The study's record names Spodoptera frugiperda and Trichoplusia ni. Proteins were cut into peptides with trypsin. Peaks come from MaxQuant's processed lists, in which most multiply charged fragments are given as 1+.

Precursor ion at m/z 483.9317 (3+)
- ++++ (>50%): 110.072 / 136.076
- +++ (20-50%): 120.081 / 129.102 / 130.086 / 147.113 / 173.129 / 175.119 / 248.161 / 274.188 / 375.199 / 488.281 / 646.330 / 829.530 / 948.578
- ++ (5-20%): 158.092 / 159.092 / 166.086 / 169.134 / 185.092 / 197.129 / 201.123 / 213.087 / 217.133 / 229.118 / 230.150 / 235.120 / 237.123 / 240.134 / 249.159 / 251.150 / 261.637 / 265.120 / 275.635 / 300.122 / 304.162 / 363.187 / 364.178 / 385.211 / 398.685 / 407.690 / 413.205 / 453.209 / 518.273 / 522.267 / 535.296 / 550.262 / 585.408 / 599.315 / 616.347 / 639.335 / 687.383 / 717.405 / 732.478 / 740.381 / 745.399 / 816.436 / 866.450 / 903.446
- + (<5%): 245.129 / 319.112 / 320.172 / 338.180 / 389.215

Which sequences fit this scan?
EGVLHQVAQLAER (secure)

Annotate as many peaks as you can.
- 175.12: y1
- 304.16: y2
- 375.20: y3
- 488.28: y4
- 616.35: y5
- 687.38: y6
- 158.09: y1-NH3
- 599.32: y5-NH3
- 385.21: y7-NH3++
- 518.27: b5-H2O
- 646.33: b6-H2O
- 745.40: b7-H2O
- 816.44: b8-H2O
- 110.07: immonium H

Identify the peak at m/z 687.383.
At m/z 687.383 the ion is y6, which denotes the last 6 residues (AQLAER), charge 1+.

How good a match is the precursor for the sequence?
Theoretical m/z 483.9318; mass error -0.2 ppm.